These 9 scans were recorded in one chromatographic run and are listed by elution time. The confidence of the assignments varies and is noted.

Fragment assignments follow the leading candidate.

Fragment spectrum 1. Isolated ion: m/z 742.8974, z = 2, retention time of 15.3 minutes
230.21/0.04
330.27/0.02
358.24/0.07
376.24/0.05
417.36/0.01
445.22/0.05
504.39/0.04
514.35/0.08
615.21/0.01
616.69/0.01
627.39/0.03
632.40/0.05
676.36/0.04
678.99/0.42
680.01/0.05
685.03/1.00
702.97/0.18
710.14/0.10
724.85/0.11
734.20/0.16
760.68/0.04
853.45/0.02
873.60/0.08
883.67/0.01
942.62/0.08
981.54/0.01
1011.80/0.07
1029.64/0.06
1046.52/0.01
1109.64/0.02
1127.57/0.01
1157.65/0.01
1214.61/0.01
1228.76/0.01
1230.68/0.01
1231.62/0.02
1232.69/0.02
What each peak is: 330.27 -> a1, 358.24 -> b1, 376.24 -> y1, 445.22 -> b2, 504.39 -> y2, 514.35 -> b3-H3PO4, 627.39 -> b4-H3PO4, 632.40 -> y3, 734.20 -> p-H2O^2, 853.45 -> b5, 873.60 -> y5, 942.62 -> y6-H3PO4, 981.54 -> b6, 1029.64 -> y7-H3PO4
Best candidate: (tmt)-QSS(ph)LQQQK(tmt), probable
Calculated mass: 1483.7802 Da; Precursor mass error: +0.1 ppm; Organism: Homo sapiens; Order not fixed by the main ion series: L4-Q5

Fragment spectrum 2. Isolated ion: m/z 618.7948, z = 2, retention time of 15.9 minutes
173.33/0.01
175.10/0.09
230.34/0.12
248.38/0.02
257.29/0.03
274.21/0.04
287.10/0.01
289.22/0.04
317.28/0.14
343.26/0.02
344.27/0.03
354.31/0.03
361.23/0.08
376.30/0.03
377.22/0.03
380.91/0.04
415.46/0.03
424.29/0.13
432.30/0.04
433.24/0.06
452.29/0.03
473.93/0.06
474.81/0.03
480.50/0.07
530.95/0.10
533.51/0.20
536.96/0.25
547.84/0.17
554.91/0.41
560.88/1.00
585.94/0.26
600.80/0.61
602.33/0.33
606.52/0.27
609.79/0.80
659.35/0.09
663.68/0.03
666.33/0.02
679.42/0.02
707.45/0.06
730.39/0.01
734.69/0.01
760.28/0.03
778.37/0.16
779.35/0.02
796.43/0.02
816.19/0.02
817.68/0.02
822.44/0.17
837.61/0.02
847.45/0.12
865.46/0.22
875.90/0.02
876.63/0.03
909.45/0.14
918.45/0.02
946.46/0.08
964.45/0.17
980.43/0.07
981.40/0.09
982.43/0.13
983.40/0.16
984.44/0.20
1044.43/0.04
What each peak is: 175.10 -> y1, 257.29 -> y2-NH3, 274.21 -> y2, 289.22 -> a1, 317.28 -> b1, 343.26 -> y3-H2O, 344.27 -> y3-NH3, 361.23 -> y3, 432.30 -> y4, 452.29 -> a2, 533.51 -> y5, 602.33 -> y6-H3PO4, 606.52 -> b4-H3PO4, 609.79 -> p-H2O^2, 659.35 -> y7-H3PO4, 707.45 -> b5-H3PO4, 778.37 -> b6-H3PO4, 779.35 -> b6-H3PO4 iso1, 822.44 -> y8-H3PO4, 865.46 -> b7-H3PO4, 964.45 -> b8-H3PO4, 1044.43 -> b8-H2O
Best candidate: (tmt)-SYGS(ph)TASVR, probable
Calculated mass: 1235.5750 Da; Precursor mass error: +0.0 ppm; Organism: Homo sapiens; Order not fixed by the main ion series: Y2-S4

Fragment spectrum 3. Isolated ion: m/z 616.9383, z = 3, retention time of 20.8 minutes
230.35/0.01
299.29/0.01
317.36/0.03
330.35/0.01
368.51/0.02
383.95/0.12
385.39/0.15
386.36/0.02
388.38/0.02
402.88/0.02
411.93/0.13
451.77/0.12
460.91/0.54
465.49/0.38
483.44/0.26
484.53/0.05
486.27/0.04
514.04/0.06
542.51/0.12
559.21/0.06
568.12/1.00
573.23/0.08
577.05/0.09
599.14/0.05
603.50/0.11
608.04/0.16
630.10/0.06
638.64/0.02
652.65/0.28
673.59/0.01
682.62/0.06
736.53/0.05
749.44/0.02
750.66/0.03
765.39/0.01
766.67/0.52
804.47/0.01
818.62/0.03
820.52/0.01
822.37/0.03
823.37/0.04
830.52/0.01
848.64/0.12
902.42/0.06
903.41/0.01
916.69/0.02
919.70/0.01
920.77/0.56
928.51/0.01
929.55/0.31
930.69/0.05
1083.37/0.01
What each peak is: 383.95 -> b5^2, 411.93 -> y8-H3PO4^2, 451.77 -> y8-H2O^2, 460.91 -> y8^2, 465.49 -> b6^2, 486.27 -> y4, 514.04 -> b7^2, 542.51 -> y9^2, 573.23 -> y5, 603.50 -> b4, 630.10 -> b9-H2O^2, 736.53 -> y6, 749.44 -> b5-NH3, 766.67 -> b5, 822.37 -> y8-H3PO4, 823.37 -> y7, 902.42 -> y8-H2O, 903.41 -> y8-H2O iso1, 920.77 -> y8, 929.55 -> b6, 930.69 -> b6 iso1
Best candidate: (tmt)-GTSQYYPSYSGSS(ph)R, uncertain; (tmt)-GTSQYYPSYSGS(ph)SR, outside chance; (tmt)-GTSQYYPSYS(ph)GSSR, outside chance
Localization is not certain.
Organism: Homo sapiens

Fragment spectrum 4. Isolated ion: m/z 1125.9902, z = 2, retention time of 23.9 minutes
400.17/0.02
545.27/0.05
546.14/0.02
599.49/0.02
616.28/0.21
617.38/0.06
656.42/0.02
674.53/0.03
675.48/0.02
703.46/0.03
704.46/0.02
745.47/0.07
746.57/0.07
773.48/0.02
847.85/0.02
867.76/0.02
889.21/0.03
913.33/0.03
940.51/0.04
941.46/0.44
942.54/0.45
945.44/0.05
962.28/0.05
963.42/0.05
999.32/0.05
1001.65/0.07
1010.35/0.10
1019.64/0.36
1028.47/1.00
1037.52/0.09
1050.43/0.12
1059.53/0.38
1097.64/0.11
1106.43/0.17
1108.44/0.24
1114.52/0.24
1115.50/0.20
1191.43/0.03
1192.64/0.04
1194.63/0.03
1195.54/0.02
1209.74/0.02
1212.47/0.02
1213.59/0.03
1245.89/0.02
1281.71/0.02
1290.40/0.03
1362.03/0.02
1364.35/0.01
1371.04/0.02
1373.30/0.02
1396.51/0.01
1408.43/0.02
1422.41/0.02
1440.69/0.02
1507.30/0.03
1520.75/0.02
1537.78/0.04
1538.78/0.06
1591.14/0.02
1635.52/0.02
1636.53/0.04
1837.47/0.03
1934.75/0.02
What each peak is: 400.17 -> y3-NH3, 545.27 -> y4, 546.14 -> y4 iso1, 616.28 -> b4, 617.38 -> b4 iso1, 703.46 -> b5, 745.47 -> y6, 941.46 -> y8, 945.44 -> b8-NH3, 1191.43 -> y10-H3PO4, 1212.47 -> b10-H3PO4, 1537.78 -> y14-H3PO4, 1934.75 -> y17
Best candidate: (tmt)-SPSDSSTAS(ph)T(ph)PVAEQIER, uncertain; (tmt)-SPSDSS(ph)TAST(ph)PVAEQIER, outside chance; (tmt)-SPSDSS(ph)TAS(ph)TPVAEQIER, outside chance
Localization is not certain.

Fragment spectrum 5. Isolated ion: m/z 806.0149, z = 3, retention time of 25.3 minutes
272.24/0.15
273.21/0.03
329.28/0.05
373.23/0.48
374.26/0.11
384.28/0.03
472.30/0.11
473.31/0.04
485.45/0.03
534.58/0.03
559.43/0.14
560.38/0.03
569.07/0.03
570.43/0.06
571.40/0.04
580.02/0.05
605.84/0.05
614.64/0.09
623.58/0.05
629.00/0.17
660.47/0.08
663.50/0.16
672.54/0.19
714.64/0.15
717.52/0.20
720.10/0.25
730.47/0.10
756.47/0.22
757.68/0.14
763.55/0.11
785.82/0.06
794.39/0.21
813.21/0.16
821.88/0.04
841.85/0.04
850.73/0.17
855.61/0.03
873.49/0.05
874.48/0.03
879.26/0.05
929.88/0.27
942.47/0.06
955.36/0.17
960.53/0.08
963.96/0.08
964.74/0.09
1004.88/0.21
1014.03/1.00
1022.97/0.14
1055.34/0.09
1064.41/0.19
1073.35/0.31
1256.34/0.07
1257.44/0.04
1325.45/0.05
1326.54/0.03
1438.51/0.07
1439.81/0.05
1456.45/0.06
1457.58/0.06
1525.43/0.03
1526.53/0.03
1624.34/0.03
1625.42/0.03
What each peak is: 272.24 -> y2, 373.23 -> y3, 374.26 -> y3 iso1, 472.30 -> y4, 473.31 -> y4 iso1, 559.43 -> y5, 560.38 -> y5 iso1, 629.00 -> b8^2, 660.47 -> y6, 672.54 -> b9^2, 717.52 -> y7, 720.10 -> b10-H2O^2, 756.47 -> y8-H2O, 763.55 -> b11-H2O^2, 785.82 -> y15^2, 821.88 -> b12^2, 850.73 -> b13^2, 855.61 -> y9-H2O, 873.49 -> y9, 874.48 -> y9 iso1, 942.47 -> y10-H2O, 960.53 -> y10, 963.96 -> b16-H2O^2, 1073.35 -> b18^2, 1256.34 -> b8, 1257.44 -> b8 iso1, 1325.45 -> b9-H2O, 1438.51 -> b10-H2O, 1456.45 -> b10, 1457.58 -> b10 iso1, 1526.53 -> b11-NH3
Best candidate: (tmt)-TS(ph)STC(cam)S(ph)NESLSVGGTSVTPR, outside chance; (tmt)-TSS(ph)TC(cam)S(ph)NESLSVGGTSVTPR, outside chance; (tmt)-T(ph)SSTC(cam)S(ph)NESLSVGGTSVTPR, outside chance; (tmt)-TS(ph)S(ph)TC(cam)SNESLSVGGTSVTPR, outside chance
Localization is not certain.

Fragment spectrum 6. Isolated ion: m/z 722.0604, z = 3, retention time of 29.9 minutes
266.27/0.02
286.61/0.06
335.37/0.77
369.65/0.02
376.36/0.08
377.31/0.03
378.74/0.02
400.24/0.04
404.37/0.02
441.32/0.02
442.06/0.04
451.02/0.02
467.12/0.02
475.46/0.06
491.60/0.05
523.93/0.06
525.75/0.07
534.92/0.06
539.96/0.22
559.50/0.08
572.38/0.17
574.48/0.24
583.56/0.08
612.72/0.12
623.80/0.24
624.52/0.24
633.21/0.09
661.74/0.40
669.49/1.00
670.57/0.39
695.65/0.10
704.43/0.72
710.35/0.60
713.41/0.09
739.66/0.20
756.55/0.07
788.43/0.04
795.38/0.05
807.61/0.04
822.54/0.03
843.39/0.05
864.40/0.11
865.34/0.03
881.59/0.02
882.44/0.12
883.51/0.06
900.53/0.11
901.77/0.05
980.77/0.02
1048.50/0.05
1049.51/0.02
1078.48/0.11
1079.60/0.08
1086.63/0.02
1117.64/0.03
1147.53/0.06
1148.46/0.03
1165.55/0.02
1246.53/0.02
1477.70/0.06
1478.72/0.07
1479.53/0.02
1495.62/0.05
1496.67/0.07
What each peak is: 335.37 -> y4^2, 376.36 -> y1, 377.31 -> y1 iso1, 378.74 -> y5^2, 400.24 -> b2, 451.02 -> y7^2, 475.46 -> y2, 539.96 -> b8^2, 572.38 -> y3, 574.48 -> b9-H2O^2, 583.56 -> b9^2, 612.72 -> b11-H3PO4^2, 623.80 -> b10-H2O^2, 633.21 -> b10^2 or y11-H2O^2, 661.74 -> b11^2, 669.49 -> y4, 670.57 -> y4 iso1, 739.66 -> b13-H2O^2, 756.55 -> y5, 795.38 -> b5, 843.39 -> y6, 864.40 -> b6-H2O, 865.34 -> b6-H2O iso1, 881.59 -> b7-H3PO4, 882.44 -> b6, 883.51 -> b6 iso1, 900.53 -> y7, 1078.48 -> b8, 1079.60 -> b8 iso1, 1086.63 -> y9, 1147.53 -> b9-H2O, 1148.46 -> b9-H2O iso1, 1165.55 -> b9, 1477.70 -> b13-H2O, 1495.62 -> b13
Best candidate: (tmt)-AVS(ph)LDSPVSVGSSPPVK(tmt), probable; (tmt)-AVSLDS(ph)PVSVGSSPPVK(tmt), outside chance
Localization is not certain.
Calculated mass: 2163.1594 Da; Precursor mass error: -0.0 ppm; Organism: Homo sapiens; Order not fixed by the main ion series: A1-V2, S3-D5, P7-V8

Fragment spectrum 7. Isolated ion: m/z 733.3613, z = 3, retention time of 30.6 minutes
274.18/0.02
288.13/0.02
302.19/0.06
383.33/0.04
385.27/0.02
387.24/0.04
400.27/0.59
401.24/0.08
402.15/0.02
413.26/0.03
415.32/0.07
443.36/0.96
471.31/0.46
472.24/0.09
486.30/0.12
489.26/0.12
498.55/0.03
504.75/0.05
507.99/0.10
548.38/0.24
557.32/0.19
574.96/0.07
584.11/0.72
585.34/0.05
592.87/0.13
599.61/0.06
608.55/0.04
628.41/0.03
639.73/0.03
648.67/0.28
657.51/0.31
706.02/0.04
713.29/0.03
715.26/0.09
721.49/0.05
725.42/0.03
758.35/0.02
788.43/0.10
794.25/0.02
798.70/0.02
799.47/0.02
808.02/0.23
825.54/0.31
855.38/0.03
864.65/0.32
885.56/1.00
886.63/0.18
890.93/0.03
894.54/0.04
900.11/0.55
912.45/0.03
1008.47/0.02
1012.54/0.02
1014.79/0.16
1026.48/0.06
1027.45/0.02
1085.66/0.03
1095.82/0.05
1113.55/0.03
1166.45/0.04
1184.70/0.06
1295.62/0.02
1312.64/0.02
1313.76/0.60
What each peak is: 383.33 -> y4-NH3, 400.27 -> y4, 401.24 -> y4 iso1, 443.36 -> y9^2, 471.31 -> y5, 472.24 -> y5 iso1, 507.99 -> y10^2, 557.32 -> b8^2, 584.11 -> b9-H2O^2 or y6, 592.87 -> b9^2, 608.55 -> b10-H3PO4^2, 628.41 -> b4-H3PO4, 648.67 -> b10-H2O^2, 657.51 -> b10^2, 706.02 -> b11^2, 725.42 -> b12-H2O^2, 788.43 -> y8, 808.02 -> b13^2, 825.54 -> b5, 864.65 -> b14^2, 885.56 -> y9, 886.63 -> y9 iso1, 890.93 -> b15-H2O^2, 894.54 -> b6-H2O, 900.11 -> b15^2, 912.45 -> b6, 1008.47 -> b7-H2O, 1014.79 -> y10, 1026.48 -> b7, 1027.45 -> b7 iso1, 1085.66 -> y11, 1113.55 -> b8, 1184.70 -> b9, 1295.62 -> b10-H2O, 1312.64 -> b11-H3PO4, 1313.76 -> b10
Best candidate: (tmt)-TS(ph)LDVSNSAEPGFLAPGAR, probable; (tmt)-T(ph)SLDVSNSAEPGFLAPGAR, outside chance
Localization is not certain.
Calculated mass: 2197.0619 Da; Precursor mass error: +0.1 ppm; Organism: Homo sapiens; Order not fixed by the main ion series: T1-V5, G12-F13, P16-R19

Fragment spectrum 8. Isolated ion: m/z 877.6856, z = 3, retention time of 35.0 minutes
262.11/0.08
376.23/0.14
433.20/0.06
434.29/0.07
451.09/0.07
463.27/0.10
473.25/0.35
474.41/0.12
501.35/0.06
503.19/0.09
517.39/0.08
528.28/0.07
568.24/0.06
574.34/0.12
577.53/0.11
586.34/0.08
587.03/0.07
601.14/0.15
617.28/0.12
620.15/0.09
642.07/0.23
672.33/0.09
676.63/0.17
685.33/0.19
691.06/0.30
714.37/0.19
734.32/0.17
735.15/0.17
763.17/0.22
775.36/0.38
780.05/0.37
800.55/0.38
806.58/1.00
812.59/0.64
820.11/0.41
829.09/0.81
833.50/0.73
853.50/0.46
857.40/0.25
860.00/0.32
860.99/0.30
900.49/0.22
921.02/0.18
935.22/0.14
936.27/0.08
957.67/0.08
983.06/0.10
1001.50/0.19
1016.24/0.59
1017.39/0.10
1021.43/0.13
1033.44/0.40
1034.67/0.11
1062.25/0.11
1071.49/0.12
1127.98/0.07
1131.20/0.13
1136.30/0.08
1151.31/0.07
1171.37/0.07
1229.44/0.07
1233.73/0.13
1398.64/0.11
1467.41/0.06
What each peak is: 262.11 -> y2, 434.29 -> y4, 501.35 -> b7^2, 503.19 -> y5-H3PO4, 517.39 -> y9^2, 528.28 -> b4, 568.24 -> y11-H3PO4^2, 586.34 -> b9-H3PO4^2, 601.14 -> y5, 617.28 -> y11^2, 672.33 -> y6, 691.06 -> b10-H2O^2, 714.37 -> b5, 734.32 -> b11-H2O^2, 775.36 -> y8-H3PO4, 857.40 -> y15-H2O^2, 900.49 -> b6, 1001.50 -> b7, 1016.24 -> b16^2, 1033.44 -> y9, 1127.98 -> b18^2, 1229.44 -> b20^2, 1398.64 -> b10
Best candidate: (tmt)-GPGSWWTS(ph)TESLC(cam)SNAS(ph)GDSR, favoured; (tmt)-GPGSWWTST(ph)ESLC(cam)SNAS(ph)GDSR, outside chance; (tmt)-GPGSWWTS(ph)TESLC(cam)SNASGDS(ph)R, outside chance; (tmt)-GPGSWWTSTES(ph)LC(cam)SNAS(ph)GDSR, outside chance
Localization is not certain.
Organism: Homo sapiens

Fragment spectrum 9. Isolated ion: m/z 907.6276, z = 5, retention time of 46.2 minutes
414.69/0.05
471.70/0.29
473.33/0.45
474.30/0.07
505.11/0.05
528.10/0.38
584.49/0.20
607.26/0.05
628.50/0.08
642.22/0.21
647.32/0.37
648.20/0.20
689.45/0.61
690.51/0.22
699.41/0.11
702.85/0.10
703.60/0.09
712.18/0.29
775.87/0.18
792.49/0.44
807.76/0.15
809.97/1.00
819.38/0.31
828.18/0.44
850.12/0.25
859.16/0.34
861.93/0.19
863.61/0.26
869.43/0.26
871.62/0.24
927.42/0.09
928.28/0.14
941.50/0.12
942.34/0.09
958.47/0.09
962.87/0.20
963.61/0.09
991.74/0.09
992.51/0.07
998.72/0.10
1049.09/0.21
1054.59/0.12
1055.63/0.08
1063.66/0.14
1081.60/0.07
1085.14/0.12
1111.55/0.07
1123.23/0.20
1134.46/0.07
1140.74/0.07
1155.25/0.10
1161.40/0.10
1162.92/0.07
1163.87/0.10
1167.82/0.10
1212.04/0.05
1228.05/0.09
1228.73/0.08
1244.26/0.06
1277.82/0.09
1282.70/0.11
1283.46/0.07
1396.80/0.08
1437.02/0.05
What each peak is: 473.33 -> y2, 474.30 -> y2 iso1, 528.10 -> b8^2, 584.49 -> b9^2 or y3-H2O, 628.50 -> b4, 647.32 -> y10^2, 689.45 -> y4, 690.51 -> y4 iso1, 699.41 -> b5, 712.18 -> y11^2, 819.38 -> y13^2, 871.62 -> b13^2 or y6-H2O, 941.50 -> b7, 942.34 -> b7 iso1, 991.74 -> y17^2, 1054.59 -> b8, 1055.63 -> b8 iso1, 1085.14 -> y27^3, 1111.55 -> y19-H2O^2, 1123.23 -> y28^3, 1163.87 -> b19-H3PO4^2, 1167.82 -> b9, 1228.05 -> b20-H3PO4^2, 1282.70 -> b10
Best candidate: (tmt)-LLTAAELLLDYDT(ph)GS(ph)EEAEEGAESSQEPVAHTVSEPK(tmt), outside chance; (tmt)-LLTAAELLLDY(ph)DTGS(ph)EEAEEGAESSQEPVAHTVSEPK(tmt), outside chance; (tmt)-LLTAAELLLDYDTGS(ph)EEAEEGAES(ph)SQEPVAHTVSEPK(tmt), outside chance; (tmt)-LLTAAELLLDY(ph)DT(ph)GSEEAEEGAESSQEPVAHTVSEPK(tmt), outside chance
Localization is not certain.

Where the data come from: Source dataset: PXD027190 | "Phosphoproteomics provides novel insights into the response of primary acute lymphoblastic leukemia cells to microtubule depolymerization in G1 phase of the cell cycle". Species of origin: Homo sapiens. The study asks which protein expression and phosphorylation changes follow microtubule depolymerization by vincristine in G1-phase primary acute lymphoblastic leukemia cells. Elutriated G1 cells were treated with vehicle or vincristine for 12 h, with or without palbociclib pretreatment to block death induction, in biological triplicate and measured by TMT-multiplexed phosphoproteomics and total proteomics. Cleavage enzyme: trypsin. The spectra were recorded on Orbitrap Fusion Lumos. MS2 resolution: low (0.5 m/z tolerance).